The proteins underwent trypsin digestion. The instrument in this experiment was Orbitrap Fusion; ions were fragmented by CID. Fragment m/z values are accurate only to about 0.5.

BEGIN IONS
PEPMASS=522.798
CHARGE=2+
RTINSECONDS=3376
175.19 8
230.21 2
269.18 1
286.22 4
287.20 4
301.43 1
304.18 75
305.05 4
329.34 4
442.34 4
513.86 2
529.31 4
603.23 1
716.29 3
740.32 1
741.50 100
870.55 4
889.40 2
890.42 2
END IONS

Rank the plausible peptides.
{"[TMT6plex]-VLSPDER": "98%"}

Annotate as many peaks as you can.
175.19	y1
286.22	y2-H2O
304.18	y2
329.34	b1
442.34	b2
513.86	p-H2O++
529.31	b3
716.29	y6
741.50	b5
870.55	b6

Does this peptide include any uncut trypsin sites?
None present.

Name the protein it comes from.
Narbonolide/10-deoxymethynolide synthase PikA1 (PAPYR_8948, A0ABQ8U9J5), residues 8138 to 8144.